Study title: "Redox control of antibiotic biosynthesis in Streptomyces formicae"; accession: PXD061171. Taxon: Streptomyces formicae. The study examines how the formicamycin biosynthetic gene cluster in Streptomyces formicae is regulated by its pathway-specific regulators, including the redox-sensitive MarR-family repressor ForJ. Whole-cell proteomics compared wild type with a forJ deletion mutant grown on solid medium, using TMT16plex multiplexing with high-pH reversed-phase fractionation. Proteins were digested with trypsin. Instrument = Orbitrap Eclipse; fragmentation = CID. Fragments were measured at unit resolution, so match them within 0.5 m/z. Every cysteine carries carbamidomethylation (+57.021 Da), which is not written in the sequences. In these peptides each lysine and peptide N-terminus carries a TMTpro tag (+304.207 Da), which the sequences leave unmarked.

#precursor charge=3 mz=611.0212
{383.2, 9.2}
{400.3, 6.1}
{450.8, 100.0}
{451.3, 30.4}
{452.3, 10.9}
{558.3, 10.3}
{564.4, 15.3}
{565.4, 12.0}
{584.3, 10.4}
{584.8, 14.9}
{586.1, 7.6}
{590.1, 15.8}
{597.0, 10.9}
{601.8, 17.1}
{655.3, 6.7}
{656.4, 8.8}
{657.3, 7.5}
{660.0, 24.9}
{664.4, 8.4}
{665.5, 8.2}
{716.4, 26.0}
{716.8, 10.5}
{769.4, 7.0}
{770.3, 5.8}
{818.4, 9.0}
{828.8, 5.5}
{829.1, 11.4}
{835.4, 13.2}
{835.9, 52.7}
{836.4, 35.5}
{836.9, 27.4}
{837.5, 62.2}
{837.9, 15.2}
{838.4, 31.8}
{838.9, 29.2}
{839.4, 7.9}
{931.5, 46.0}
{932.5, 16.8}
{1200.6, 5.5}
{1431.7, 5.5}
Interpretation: AVRPGDIYAALPGAR
Chance of being right: 0.99
Modified residues: only the fixed ones; Formula: C76[13C]7H136N22[15N]2O22; Matched intensity: 37%; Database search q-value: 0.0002; Protein match: UDP-N-acetylmuramoyl-L-alanyl-D-glutamate--2,6-diaminopimelate ligase (murE, A0A291Q6H7); Measured neutral mass: 1830.042 Da
Assigned peaks:
450.8: b6(2+)
931.5: y9
716.4: b11(2+)
660.0: b10(2+)
932.5: y9 M+1
829.1: b14(2+)
584.3: y6
383.2: y4-NH3
818.4: y8
655.3: y7
400.3: y4
1200.6: y12
1431.7: b11